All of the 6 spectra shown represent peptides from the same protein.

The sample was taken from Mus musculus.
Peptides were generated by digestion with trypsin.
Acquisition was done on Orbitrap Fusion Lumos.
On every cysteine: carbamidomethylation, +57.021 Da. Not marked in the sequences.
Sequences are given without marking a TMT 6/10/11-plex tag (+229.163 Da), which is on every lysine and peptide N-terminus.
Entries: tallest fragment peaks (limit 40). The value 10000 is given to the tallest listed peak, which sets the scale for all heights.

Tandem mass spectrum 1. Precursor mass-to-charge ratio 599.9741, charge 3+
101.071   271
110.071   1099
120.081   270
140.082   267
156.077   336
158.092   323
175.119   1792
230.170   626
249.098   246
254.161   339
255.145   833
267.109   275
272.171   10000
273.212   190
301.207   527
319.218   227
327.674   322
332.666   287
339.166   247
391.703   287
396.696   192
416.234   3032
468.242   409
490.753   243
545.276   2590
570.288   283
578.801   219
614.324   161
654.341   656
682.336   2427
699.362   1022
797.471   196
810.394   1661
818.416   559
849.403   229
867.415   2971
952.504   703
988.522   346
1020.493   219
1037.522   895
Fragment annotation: 175.119 is y1; 272.171 is y2; 614.324 is y5; 818.416 is y7; 988.522 is y9; 301.207 is b1; 416.234 is b2; 545.276 is b3; 682.336 is b4; 810.394 is b5; 867.415 is b6; 490.753 is b7++; 1037.522 is b8; 158.092 is y1-NH3; 254.161 is y2-H2O; 255.145 is y2-NH3; 332.666 is b4-H2O++; 396.696 is b5-H2O++; 849.403 is b6-H2O; 1020.493 is b8-NH3; 273.212 is a1; 654.341 is a4; 249.098 is int. EH-H2O; 267.109 is int. EH; 101.071 is Q immonium; 110.071 is H immonium; 120.081 is F immonium; 230.170 is intact tag
Proposed peptide: AN[Deamidated]EHQGIGFLNDPR, probability 99%

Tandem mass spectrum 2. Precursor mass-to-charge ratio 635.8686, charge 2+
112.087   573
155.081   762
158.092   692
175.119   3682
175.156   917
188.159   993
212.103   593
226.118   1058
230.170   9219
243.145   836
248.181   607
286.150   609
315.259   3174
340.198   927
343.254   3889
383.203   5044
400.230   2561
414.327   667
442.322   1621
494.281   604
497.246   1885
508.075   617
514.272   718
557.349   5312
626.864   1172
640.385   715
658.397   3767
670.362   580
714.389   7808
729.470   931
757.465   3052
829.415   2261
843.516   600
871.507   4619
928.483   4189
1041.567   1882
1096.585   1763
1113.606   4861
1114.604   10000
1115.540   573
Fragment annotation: 175.119 is y1; 400.230 is y4; 514.272 is y5; 714.389 is y7; 829.415 is y8; 928.483 is y9; 343.254 is b1; 442.322 is b2; 557.349 is b3; 658.397 is b4; 757.465 is b5; 871.507 is b6; 158.092 is y1-NH3; 286.150 is y3-NH3; 383.203 is y4-NH3; 497.246 is y5-NH3; 640.385 is b4-H2O; 315.259 is a1; 414.327 is a2; 729.470 is a5; 843.516 is a6; 626.864 is parent-H2O++; 155.081 is int. PG; 212.103 is int. NP; 226.118 is int. PGA; 112.087 is R-NH3 immonium; 230.170 is intact tag
Proposed peptide: LVN[Deamidated]TVNPGAR, probability 99%

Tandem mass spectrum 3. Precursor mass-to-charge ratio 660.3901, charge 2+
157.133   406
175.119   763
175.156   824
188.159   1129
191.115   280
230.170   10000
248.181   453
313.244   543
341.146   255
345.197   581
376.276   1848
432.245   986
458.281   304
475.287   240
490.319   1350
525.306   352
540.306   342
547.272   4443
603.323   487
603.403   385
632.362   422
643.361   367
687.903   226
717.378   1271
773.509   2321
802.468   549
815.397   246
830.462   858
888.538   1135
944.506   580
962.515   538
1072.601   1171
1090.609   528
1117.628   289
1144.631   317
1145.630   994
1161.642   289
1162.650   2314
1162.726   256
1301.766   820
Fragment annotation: 376.276 is y1; 490.319 is y2; 603.403 is y3; 773.509 is y5; 888.538 is y6; 432.245 is b1; 547.272 is b2; 717.378 is b4; 830.462 is b5; 944.506 is b6; 632.362 is a3; 802.468 is a5; 230.170 is intact tag
Proposed peptide: W[Oxidation]DLGLNK, probability 90%

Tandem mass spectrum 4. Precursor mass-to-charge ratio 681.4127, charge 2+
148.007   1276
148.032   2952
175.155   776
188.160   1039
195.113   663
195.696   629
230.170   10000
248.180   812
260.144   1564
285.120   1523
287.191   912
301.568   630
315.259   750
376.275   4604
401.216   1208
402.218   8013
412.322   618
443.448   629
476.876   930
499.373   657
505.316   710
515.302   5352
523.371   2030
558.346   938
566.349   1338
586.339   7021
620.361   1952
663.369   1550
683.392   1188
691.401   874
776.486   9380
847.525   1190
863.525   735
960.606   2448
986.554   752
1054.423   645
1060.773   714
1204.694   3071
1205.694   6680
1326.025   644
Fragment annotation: 376.275 is y1; 566.349 is y2; 776.486 is y4; 847.525 is y5; 960.606 is y6; 287.191 is b1; 402.218 is b2; 515.302 is b3; 586.339 is b4; 683.392 is b5; 986.554 is b7; 558.346 is a4; 401.216 is int. PLW[Trp->Kynurenin]; 230.170 is intact tag
Proposed peptide: GDLAPLW[Trp->Kynurenin]K, probability 90%

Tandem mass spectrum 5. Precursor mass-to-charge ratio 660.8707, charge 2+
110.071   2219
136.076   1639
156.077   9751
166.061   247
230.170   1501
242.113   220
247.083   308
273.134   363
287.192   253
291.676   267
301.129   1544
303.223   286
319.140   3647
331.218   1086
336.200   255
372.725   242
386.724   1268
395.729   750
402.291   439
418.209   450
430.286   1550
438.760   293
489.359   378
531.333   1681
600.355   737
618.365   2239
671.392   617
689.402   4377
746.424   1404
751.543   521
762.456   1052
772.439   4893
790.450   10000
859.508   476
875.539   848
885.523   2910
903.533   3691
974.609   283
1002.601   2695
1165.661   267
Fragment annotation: 156.077 is y1; 319.140 is y2; 418.209 is y3; 331.218 is b1; 430.286 is b2; 531.333 is b3; 618.365 is b4; 689.402 is b5; 790.450 is b6; 903.533 is b7; 1002.601 is b8; 1165.661 is b9; 301.129 is y2-H2O; 600.355 is b4-H2O; 671.392 is b5-H2O; 772.439 is b6-H2O; 885.523 is b7-H2O; 303.223 is a1; 402.291 is a2; 762.456 is a6; 875.539 is a7; 974.609 is a8; 110.071 is H immonium; 136.076 is Y immonium; 230.170 is intact tag
Proposed peptide: TVTSATIVYH, probability 99%

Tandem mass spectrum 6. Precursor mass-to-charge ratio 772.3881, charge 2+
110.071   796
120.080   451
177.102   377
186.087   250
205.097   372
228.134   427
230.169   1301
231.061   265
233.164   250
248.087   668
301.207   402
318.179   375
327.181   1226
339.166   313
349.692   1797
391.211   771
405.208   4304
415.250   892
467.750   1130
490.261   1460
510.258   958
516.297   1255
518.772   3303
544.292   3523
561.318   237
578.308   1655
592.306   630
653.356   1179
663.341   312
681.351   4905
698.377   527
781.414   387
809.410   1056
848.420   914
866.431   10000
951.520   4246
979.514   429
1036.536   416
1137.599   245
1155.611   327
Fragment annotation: 248.087 is y2; 301.207 is b1; 415.250 is b2; 544.292 is b3; 681.351 is b4; 809.410 is b5; 866.431 is b6; 979.514 is b7; 490.261 is b7++; 1036.536 is b8; 518.772 is b8++; 592.306 is b9++; 231.061 is y2-NH3; 663.341 is b4-H2O; 848.420 is b6-H2O; 510.258 is b8-NH3++; 516.297 is a3; 653.356 is a4; 781.414 is a5; 951.520 is a7; 177.102 is int. GF-CO; 186.087 is int. QG; 205.097 is int. GF; 228.134 is int. LN; 318.179 is int. IGF; 110.071 is H immonium; 120.080 is F immonium; 230.169 is intact tag
Proposed peptide: ANEHQGIGFLND, probability 99%

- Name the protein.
  Regulator of nonsense transcripts 1 (Upf1, Q9EPU0).

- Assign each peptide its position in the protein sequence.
  WDLGLNK (328-334), GDLAPLWK (374-381), TVTSATIVYH (505-514), ANEHQGIGFLND (850-861), ANEHQGIGFLNDPR (850-863), LVNTVNPGAR (925-934).

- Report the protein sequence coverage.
  covered=49; length=1124 residues; coverage=4%